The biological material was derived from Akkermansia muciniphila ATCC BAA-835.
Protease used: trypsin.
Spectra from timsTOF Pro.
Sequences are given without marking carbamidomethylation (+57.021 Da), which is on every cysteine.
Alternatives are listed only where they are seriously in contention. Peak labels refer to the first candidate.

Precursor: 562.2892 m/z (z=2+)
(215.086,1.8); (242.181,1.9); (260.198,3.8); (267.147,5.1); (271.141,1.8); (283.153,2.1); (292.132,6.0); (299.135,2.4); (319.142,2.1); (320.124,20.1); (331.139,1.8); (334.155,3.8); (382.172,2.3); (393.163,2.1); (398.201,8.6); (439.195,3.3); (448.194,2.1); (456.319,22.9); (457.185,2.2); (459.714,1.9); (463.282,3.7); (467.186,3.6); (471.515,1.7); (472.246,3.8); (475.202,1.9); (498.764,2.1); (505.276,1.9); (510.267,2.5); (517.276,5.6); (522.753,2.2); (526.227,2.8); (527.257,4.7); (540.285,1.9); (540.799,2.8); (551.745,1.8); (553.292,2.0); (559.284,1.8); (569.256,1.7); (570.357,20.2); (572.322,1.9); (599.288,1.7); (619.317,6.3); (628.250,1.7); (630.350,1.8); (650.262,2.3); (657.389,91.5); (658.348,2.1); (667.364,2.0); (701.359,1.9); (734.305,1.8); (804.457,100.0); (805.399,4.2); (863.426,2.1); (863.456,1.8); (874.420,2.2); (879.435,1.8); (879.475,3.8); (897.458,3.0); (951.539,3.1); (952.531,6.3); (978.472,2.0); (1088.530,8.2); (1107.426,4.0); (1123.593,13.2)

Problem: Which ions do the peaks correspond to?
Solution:
ion	m/z
y2	260.198
a3	292.132
int SNP	299.135
b3	320.124
int FFS	382.172
int SNPV	398.201
a4	439.195
y4	456.319
b4	467.186
precursor-H2O 2+	553.292
y5	570.357
b6-H2O	650.262
y6	657.389
y7	804.457
y8	951.539

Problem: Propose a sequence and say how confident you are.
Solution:
  N(deam)GFFSNPVLK - very likely

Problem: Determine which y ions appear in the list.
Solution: y2, y4, y5, y6, y7 and y8.

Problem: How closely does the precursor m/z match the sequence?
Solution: The m/z calculates to 562.2928, so the error is -6.3 ppm.